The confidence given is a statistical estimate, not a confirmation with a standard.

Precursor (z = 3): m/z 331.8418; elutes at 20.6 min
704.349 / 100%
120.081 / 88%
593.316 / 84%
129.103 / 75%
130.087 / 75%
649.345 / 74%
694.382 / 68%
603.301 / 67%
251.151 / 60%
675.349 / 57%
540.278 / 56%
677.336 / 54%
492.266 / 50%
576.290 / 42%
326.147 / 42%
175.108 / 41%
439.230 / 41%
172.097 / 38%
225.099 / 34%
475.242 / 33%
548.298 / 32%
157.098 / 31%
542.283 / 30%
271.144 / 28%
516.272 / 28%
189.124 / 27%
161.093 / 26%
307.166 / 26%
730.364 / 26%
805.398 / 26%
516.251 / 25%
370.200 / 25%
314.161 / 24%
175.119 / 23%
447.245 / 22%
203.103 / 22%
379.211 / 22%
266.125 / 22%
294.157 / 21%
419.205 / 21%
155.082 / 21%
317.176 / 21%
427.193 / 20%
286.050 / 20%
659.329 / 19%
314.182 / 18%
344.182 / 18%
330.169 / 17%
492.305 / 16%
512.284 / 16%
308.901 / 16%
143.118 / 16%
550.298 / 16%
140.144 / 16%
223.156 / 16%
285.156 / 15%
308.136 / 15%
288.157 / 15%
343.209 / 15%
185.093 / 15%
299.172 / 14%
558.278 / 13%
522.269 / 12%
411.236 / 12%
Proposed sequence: TTSHLHQAV
Est. probability: 99%
Close rivals: none close
Formula: C42H68N14O14
Matched intensity: 22%
Protein: Cytochrome b-c1 complex subunit 2, mitochondrial (UQCRC2, P22695)
Location: 305-313
Protein's organism: Homo sapiens
Observed mass: 992.504 Da
Identified fragments:
a2: 175.108
b2-H2O: 185.093
y2: 189.124
b2: 203.103
y3-H2O: 299.172
b6-H2O^2: 330.169
y6-NH3^2: 344.182
b4: 427.193
a5: 512.284
b5-H2O: 522.269
b5: 540.278
y5-NH3: 550.298
a6: 649.345
b6-H2O: 659.329
b6: 677.336
b7: 805.398

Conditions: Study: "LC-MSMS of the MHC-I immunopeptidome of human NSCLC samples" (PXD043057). Derived from Homo sapiens. Experimental condition: material: lung tumor tissue; clinical group: non-small cell lung carcinoma; extract: MHC class I immunoprecipitation (W6/32), eluted peptides. These peptides were analyzed without prior protease digestion. MS/MS acquired on orbitrap.